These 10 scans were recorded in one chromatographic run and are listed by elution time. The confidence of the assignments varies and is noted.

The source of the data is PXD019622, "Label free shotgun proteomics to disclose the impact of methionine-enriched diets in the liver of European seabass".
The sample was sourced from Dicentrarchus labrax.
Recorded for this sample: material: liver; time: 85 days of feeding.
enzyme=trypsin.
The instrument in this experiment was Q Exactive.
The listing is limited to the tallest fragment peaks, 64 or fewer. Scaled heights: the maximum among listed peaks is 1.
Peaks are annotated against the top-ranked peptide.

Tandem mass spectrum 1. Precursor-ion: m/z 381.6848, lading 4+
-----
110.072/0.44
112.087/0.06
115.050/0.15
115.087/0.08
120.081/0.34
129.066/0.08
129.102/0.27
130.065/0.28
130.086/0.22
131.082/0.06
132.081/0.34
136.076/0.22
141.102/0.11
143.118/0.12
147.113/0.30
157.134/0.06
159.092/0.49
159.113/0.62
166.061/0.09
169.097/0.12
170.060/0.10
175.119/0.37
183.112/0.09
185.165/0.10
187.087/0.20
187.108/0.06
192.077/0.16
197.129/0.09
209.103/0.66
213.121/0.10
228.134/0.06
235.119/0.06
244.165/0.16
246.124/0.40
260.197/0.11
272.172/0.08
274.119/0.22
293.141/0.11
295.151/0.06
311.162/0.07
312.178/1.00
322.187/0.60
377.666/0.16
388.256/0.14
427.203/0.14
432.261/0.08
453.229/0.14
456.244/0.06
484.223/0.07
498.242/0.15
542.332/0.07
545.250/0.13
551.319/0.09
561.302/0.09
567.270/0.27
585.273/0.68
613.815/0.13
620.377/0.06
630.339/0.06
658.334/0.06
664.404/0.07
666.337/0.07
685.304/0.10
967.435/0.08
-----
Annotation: imm. H at 110.072, imm. R-NH3 at 112.087, imm. W at 159.092, internal VS-CO at 159.113, internal VS-H2O at 169.097, y1 at 175.119, internal VS at 187.108, b2 at 209.103, internal SW-CO at 246.124, internal SW at 274.119, y5^2 at 293.141, y2-NH3 at 295.151, y2 at 312.178, b3 at 322.187, y6-NH3^2 at 377.666, y3 at 427.203, b4 at 453.229, y4 at 498.242, b5 at 567.270, y5 at 585.273, b6 at 666.337
What it could be: {"AHIMNVSWSADHR": 0.99}

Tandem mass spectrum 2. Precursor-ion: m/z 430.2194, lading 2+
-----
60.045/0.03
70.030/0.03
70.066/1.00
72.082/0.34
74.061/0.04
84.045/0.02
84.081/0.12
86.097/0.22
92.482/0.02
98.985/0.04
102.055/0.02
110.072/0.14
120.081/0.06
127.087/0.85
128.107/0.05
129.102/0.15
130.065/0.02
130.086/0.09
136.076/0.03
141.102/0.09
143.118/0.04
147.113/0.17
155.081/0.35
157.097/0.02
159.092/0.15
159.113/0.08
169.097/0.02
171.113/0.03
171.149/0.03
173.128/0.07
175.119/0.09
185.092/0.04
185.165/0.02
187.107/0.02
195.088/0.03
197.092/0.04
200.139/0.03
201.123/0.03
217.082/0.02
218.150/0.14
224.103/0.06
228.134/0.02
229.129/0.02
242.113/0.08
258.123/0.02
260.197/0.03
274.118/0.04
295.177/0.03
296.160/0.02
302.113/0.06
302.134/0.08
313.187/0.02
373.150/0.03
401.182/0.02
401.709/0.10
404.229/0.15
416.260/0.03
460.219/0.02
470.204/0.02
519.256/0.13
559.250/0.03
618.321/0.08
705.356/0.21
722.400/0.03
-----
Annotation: imm. S at 60.045, imm. P at 70.066, imm. V at 72.082, imm. K-NH3 at 84.081, a2 at 127.087, y1-H2O at 129.102, y1-NH3 at 130.086, y1 at 147.113, b2 at 155.081, internal PS-CO at 157.097, imm. W at 159.092, internal SV-CO at 159.113, internal SV-H2O at 169.097, internal PS at 185.092, internal SV at 187.107, y2-H2O at 200.139, y2-NH3 at 201.123, y2 at 218.150, b3-H2O at 224.103, b3 at 242.113, internal WA at 258.123, internal DW-CO at 274.118, internal DW at 302.113, internal SVD at 302.134, internal DWA at 373.150, internal VDW at 401.182, y7^2 at 401.709, y3 at 404.229, y4 at 519.256, y5 at 618.321, y6 at 705.356
What it could be: {"GPSVDWAK": 0.99}

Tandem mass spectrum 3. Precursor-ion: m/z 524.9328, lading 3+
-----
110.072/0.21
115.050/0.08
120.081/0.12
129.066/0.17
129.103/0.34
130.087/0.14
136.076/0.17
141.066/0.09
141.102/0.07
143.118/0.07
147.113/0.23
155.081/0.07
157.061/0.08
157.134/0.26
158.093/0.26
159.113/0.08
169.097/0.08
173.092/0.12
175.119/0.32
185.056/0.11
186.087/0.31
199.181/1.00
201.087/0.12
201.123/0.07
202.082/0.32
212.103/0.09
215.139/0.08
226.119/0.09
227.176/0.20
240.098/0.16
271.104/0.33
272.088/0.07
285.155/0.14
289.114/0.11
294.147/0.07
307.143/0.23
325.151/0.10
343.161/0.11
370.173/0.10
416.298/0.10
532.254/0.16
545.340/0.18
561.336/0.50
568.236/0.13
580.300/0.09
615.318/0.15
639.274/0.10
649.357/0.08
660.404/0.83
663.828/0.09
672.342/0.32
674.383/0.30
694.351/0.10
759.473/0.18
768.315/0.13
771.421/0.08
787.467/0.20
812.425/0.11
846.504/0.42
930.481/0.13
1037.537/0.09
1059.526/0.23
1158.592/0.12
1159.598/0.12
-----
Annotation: y1-NH3 at 158.093, y1 at 175.119, b2-NH3 at 240.098, y3 at 416.298, y4 at 545.340, b5-H2O at 568.236, b6-H2O at 639.274, y5 at 674.383, b7-H2O at 768.315, y6 at 787.467
What it could be: {"QQEAEAELEELKR": 0.90}

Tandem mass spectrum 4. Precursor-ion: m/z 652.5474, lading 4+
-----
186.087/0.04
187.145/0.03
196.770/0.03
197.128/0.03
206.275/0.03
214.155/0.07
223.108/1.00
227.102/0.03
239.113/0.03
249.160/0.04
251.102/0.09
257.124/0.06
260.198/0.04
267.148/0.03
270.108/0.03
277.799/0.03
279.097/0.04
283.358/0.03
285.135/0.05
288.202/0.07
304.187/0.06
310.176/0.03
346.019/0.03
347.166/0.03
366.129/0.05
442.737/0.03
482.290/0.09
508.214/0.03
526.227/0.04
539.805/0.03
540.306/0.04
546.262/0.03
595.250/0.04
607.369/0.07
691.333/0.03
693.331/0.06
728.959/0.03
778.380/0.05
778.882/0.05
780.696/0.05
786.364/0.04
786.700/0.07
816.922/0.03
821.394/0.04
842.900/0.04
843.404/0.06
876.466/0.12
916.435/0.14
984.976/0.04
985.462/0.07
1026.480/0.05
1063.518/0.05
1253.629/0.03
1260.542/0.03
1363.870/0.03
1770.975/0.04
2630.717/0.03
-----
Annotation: a2 at 223.108, internal TH at 239.113, b2 at 251.102, internal YD at 279.097, internal HF at 285.135, y4^2 at 304.187, b3 at 366.129, y7^2 at 482.290, y8^2 at 539.805, y8^2 isotope at 540.306, y4 at 607.369, y12^2 at 778.380, y12^2 isotope at 778.882, y19^3 at 786.364, y19^3 isotope at 786.700, y13^2 at 842.900, y13^2 isotope at 843.404, y14^2 at 916.435, y16-H2O^2 at 1026.480
What it could be: {"SYDATTHFETTC(cam)DDIKDIYRR": 0.90}

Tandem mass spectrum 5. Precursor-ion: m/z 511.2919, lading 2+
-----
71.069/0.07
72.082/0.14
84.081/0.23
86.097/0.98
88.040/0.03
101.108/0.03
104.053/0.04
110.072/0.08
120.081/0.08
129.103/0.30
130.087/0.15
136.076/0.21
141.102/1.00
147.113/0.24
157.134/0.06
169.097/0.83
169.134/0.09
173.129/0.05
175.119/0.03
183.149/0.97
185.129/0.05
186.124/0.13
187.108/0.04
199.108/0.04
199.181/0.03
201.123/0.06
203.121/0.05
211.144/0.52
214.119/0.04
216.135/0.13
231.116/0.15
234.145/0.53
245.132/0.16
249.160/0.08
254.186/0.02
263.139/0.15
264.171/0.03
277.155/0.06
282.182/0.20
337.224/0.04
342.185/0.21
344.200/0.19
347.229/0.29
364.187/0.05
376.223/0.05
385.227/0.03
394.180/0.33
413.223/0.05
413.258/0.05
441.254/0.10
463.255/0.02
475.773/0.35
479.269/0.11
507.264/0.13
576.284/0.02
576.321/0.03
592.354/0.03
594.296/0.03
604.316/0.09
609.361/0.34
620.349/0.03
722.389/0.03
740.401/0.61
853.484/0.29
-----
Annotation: imm. V at 72.082, imm. K-NH3 at 84.081, imm. L/I at 86.097, imm. K at 101.108, imm. M at 104.053, y1-H2O at 129.103, y1-NH3 at 130.087, imm. Y at 136.076, a2 at 141.102, y1 at 147.113, b2 at 169.097, internal IS-CO at 173.129, internal PL-CO at 183.149, internal IS at 201.123, internal MV-CO at 203.121, internal PL at 211.144, y2-H2O at 216.135, internal MV at 231.116, y2 at 234.145, internal LM at 245.132, internal YI-CO at 249.160, a3 at 254.186, internal VY at 263.139, b3-H2O at 264.171, internal YI at 277.155, b3 at 282.182, internal PLM at 342.185, internal LMV at 344.200, y3 at 347.229, internal YIS at 364.187, internal VYI at 376.223, a4 at 385.227, internal MVY at 394.180, b4 at 413.223, internal PLMV at 441.254, internal VYIS at 463.255, y8^2 at 475.773, internal LMVY at 507.264, internal PLMVY at 604.316, y5 at 609.361, y6-H2O at 722.389, y6 at 740.401, y7 at 853.484
What it could be: {"APLMVYISK": 0.99}

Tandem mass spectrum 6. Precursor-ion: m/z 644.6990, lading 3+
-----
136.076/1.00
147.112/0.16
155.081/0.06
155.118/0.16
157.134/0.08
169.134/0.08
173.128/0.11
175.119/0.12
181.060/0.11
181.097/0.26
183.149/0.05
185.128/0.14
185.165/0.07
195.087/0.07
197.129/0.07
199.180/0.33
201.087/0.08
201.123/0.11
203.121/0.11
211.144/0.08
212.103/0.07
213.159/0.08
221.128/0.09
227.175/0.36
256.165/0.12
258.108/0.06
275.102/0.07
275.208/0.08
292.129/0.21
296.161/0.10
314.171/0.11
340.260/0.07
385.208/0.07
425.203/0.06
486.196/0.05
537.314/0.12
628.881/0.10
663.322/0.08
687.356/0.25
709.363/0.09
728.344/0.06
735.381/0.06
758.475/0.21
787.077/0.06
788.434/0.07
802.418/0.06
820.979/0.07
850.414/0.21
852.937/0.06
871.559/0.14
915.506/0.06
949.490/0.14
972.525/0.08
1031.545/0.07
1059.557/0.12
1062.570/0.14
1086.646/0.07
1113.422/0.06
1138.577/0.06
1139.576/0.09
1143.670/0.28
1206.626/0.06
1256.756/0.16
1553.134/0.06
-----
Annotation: imm. Y at 136.076, y1 at 147.112, internal ALA at 256.165, b2-NH3 at 275.102, y2 at 275.208, b2 at 292.129, internal EAL-H2O at 296.161, internal EAL at 314.171, internal EALA at 385.208, y11^2 at 628.881, y6 at 758.475, y15^2 at 820.979, y7 at 871.559, y9 at 1086.646, y10 at 1143.670, y11 at 1256.756
What it could be: {"YQEALALGSQLLQELKK": 0.99}

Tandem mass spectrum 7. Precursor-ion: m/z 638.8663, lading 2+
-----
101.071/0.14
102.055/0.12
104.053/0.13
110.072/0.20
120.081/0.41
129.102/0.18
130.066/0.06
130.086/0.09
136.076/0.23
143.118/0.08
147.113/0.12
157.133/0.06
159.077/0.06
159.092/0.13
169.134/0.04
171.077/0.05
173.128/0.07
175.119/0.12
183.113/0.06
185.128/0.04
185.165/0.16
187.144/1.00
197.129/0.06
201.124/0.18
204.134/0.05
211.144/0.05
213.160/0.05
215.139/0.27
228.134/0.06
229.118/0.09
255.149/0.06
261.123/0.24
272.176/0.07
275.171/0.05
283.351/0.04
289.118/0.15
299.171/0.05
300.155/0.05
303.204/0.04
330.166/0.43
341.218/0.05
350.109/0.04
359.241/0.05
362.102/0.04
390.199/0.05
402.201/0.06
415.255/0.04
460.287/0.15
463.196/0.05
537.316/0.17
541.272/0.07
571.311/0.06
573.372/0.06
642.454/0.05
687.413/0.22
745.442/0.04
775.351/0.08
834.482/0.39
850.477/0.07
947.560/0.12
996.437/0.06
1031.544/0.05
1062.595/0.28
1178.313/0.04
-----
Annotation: imm. F at 120.081, internal LA-CO at 157.133, y1 at 175.119, internal LA at 185.128, a2 at 187.144, b2-H2O at 197.129, internal LD-CO at 201.124, b2 at 215.139, internal NI at 228.134, internal LD at 229.118, b3 at 330.166, y3 at 359.241, y4 at 460.287, y5 at 573.372, y6 at 687.413, y7 at 834.482, y8 at 947.560, y9 at 1062.595
What it could be: {"TLDIFNITLAR": 0.99}

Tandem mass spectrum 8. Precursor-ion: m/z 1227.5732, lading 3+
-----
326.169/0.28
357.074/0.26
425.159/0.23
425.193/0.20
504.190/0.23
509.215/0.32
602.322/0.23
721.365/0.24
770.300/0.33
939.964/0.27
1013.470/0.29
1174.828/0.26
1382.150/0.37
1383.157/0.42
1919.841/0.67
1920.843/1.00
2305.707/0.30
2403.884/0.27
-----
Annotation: internal PVE at 326.169, y4 at 509.215, internal PVEYL at 602.322, y6 at 721.365, y8 at 1013.470, y23^2 at 1382.150, y15 at 1919.841, y15 isotope at 1920.843
What it could be: {"TMIDNETLPVEYLGGKPLC(cam)MNQYYEVLSSC(cam)R": 0.60, "other": 0.40}

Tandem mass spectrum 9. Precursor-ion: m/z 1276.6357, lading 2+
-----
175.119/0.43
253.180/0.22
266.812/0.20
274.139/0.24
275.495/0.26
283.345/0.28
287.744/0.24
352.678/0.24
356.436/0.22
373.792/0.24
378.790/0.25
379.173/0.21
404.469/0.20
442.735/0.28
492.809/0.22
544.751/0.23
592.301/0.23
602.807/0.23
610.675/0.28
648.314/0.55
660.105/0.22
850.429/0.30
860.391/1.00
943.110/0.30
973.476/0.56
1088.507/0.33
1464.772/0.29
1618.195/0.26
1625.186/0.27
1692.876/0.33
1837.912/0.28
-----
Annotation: y1 at 175.119, b3 at 274.139, y5 at 648.314, y7 at 860.391, y8 at 973.476, y9 at 1088.507, b14 at 1464.772, b16 at 1692.876, y16 at 1837.912
What it could be: {"SVSVDLNHDASLLIDIPDALC(cam)ER": 0.90}

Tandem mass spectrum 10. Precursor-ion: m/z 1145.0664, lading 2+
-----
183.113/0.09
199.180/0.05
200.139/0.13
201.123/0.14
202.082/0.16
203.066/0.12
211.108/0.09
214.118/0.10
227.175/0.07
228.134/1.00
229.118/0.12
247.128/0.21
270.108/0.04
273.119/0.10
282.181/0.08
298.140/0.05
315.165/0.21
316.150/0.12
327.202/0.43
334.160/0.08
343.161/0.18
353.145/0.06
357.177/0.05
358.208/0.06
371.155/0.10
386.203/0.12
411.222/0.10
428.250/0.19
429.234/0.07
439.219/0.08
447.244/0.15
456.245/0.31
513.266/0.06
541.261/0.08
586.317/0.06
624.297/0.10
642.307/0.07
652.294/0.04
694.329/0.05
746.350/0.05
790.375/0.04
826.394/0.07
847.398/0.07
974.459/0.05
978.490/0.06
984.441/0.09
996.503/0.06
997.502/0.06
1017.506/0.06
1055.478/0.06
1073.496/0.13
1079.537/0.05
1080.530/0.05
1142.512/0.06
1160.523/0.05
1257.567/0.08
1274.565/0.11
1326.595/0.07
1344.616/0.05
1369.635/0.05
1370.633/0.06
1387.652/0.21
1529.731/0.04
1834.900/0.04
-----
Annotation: internal SL-H2O at 183.113, internal IL-CO at 199.180, a2 at 200.139, internal SL at 201.123, internal SN at 202.082, internal SD at 203.066, b2-NH3 at 211.108, internal NV at 214.118, internal IL at 227.175, b2 at 228.134, y2-H2O at 229.118, y2 at 247.128, internal PDG at 270.108, internal ASN at 273.119, internal SNI at 315.165, y3-H2O at 316.150, b3 at 327.202, y3 at 334.160, internal NVE at 343.161, internal PDGT at 371.155, internal LASN at 386.203, a4 at 428.250, y4-H2O at 429.234, b4-NH3 at 439.219, y4 at 447.244, b4 at 456.245, internal PDGTGL at 541.261, b8 at 826.394, b10-H2O at 978.490, b10 at 996.503, b10 isotope at 997.502, b11-H2O at 1079.537, b12 at 1257.567, b13-H2O at 1326.595, b13 at 1344.616
What it could be: {"INVEPDGTGLTC(cam)SLASNILSDL": 0.90}